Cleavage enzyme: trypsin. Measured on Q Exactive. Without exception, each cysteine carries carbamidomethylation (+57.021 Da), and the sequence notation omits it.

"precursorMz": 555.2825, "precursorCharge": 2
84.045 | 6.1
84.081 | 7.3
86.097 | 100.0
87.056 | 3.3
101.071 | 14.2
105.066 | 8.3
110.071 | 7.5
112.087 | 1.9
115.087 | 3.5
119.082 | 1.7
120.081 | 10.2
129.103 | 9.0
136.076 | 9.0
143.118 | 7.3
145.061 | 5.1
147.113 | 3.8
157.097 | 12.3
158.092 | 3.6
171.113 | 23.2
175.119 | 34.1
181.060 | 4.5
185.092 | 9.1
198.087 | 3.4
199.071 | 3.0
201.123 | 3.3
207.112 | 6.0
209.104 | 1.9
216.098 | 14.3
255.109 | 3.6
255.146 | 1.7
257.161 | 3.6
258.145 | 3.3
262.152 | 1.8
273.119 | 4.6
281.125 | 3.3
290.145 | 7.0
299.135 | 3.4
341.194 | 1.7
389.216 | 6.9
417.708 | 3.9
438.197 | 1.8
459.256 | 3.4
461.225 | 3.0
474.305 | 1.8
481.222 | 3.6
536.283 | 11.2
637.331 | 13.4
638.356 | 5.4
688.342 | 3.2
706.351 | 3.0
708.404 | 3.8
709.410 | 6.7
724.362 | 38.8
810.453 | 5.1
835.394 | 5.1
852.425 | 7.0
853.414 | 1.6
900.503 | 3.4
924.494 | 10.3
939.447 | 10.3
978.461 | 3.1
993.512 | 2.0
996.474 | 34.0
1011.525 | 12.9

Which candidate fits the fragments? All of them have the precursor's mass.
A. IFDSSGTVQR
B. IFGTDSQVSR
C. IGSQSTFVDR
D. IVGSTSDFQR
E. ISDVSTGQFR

C fits best. The counts of b and y ions that match are 2 for A, 3 for B, 11 for C, 2 for D and 3 for E.

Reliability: 99%
Fragment annotation: 175.12 y1, 290.15 y2, 389.22 y3, 536.28 y4, 637.33 y5, 724.36 y6, 852.43 y7, 939.45 y8, 996.47 y9, 171.11 b2, 258.15 b3, 158.09 y1-NH3, 273.12 y2-NH3, 706.35 y6-H2O, 835.39 y7-NH3, 417.71 y7-H2O²⁺, 461.23 y8-H2O²⁺, 978.46 y9-H2O, 143.12 a2, 145.06 int GS, 198.09 int SQ-H2O, 216.10 int SQ, 84.05 Q-NH3 immonium, 86.10 L/I immonium, 101.07 Q immonium, 112.09 R-NH3 immonium, 120.08 F immonium